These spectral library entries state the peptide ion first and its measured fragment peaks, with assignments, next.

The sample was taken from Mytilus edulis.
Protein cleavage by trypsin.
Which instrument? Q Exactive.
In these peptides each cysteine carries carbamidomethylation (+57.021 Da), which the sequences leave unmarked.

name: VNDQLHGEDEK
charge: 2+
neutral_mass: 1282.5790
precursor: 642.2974
moz: [101.07,110.07,129.10,130.09,147.11,157.10,169.10,175.12,178.24,186.12,214.12,230.69,240.13,258.14,276.15,279.14,329.15,341.22,345.21,346.17,376.19,379.10,391.18,428.26,439.16,513.31,535.75,577.24,578.25,592.76,598.25,714.31,827.38,938.42,1008.43,1009.43,1070.46,1071.46,1090.37,1190.97]
ab: [13,52,90,47,64,10,11,10,9,10,35,9,15,71,80,10,12,49,13,16,41,9,11,33,17,19,9,79,12,11,15,100,17,13,38,39,16,17,10,10]
ion: ["immonium Q","immonium H","y1-H2O","y1-NH3","y1",null,null,null,null,"a2","b2",null,null,"y2-H2O","y2",null,"b3",null,null,null,null,null,"y3",null,"int. HGED",null,"y9^2","y5",null,"y10^2",null,"y6","y7","y8-NH3","b9","b9 isotope","y9","y9 isotope",null,null]
Posterior probability: 99%

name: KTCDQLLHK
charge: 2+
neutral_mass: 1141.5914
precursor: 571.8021
moz: [84.08,86.10,101.11,110.07,129.10,130.09,147.11,156.08,175.12,251.15,257.14,262.09,266.16,284.17,285.13,368.23,380.20,397.25,400.27,404.12,472.27,499.25,505.20,507.75,517.21,555.30,562.80,563.29,618.25,638.39,718.35,729.33,746.35,753.42,831.43,841.41,859.43,913.45,996.49,1014.50]
ab: [100,11,10,73,74,13,19,10,21,10,5,5,18,30,12,11,5,8,8,7,4,4,6,8,6,11,9,11,5,4,4,5,9,7,5,6,22,16,12,31]
ion: ["immonium K-NH3","immonium L/I","a1","immonium H","y1-H2O","y1-NH3","y1",null,null,"int. LH",null,"int. TC","y2-H2O","y2",null,null,null,"y3",null,"int. CDQ",null,null,"b4","y8^2","int. CDQL",null,"parent-H2O^2","parent-NH3^2",null,"y5","a6","b6-NH3","b6","y6",null,"b7-H2O","b7","y7","b8","y8"]
Posterior probability: 99%

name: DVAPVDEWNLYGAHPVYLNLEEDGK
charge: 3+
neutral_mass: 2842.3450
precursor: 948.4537
moz: [197.13,204.13,215.10,286.14,312.15,319.16,383.19,413.20,441.20,448.20,577.24,690.32,771.38,804.37,842.40,852.92,853.41,909.44,917.47,932.91,958.46,966.48,1059.51,1064.55,1073.50,1080.52,1115.53,1142.75,1173.04,1181.55,1231.59,1259.61,1271.61,1276.64,1279.62,1413.69,1541.73,1597.65,1704.83,2834.14]
ab: [9,19,45,7,23,10,12,7,10,11,7,19,8,19,8,7,22,9,8,9,8,11,24,8,7,30,10,7,9,29,21,11,7,100,22,11,18,8,23,9]
ion: ["int. PV","y2","b2","b3","int. PVD","y3","b4",null,"int. PVDE","y4","y5","y6","y14^2","y7",null,"y15^2","y22^3","y16^2","y8",null,null,"y17^2","y18^2",null,null,"y9","y19-NH3^2",null,"y20-NH3^2","y20^2",null,"y11-NH3",null,"y11","y22^2","y12","y14",null,"y15",null]
Posterior probability: 99%